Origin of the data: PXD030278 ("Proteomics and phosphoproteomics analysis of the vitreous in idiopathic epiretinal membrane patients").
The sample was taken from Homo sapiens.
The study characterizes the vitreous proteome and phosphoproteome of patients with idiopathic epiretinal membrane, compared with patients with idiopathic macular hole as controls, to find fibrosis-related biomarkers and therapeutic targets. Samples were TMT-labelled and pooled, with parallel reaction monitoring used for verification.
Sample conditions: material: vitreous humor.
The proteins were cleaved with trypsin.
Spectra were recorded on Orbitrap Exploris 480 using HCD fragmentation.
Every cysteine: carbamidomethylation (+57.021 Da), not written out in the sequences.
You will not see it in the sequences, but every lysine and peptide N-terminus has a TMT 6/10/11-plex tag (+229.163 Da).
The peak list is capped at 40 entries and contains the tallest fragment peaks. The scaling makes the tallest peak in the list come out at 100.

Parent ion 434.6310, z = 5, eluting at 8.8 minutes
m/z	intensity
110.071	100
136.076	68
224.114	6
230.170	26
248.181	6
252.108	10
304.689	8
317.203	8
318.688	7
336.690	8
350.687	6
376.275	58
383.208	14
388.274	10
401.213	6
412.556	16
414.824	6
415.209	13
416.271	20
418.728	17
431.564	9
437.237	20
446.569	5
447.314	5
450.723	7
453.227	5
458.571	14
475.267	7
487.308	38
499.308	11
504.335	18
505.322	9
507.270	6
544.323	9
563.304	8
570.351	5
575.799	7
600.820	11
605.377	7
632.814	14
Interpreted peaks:
110.071 → Imm-H
136.076 → Imm-Y
224.114 → internal HN-CO
230.170 → whole tag
252.108 → internal HN
317.203 → b1
350.687 → b4++
376.275 → y1
388.274 → a2
415.209 → b5++
416.271 → b2
450.723 → b6++
487.308 → y2-NH3
499.308 → b3-CH4SO
504.335 → y2
507.270 → b7++
563.304 → b3
575.799 → b8++
605.377 → y3
632.814 → b9++
First choice: SVM[+15.9949]HEALHNHYTQK
Conf.: confident
Other contenders: -
Molecular formula: C89[13C]8H151N25[15N]2O27S | Intensity explained: 70% | Backbone bonds with an ion: 12 of 13 | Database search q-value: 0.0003 | Neutral mass: 2168.119 Da | Termini: one end was not made by the enzyme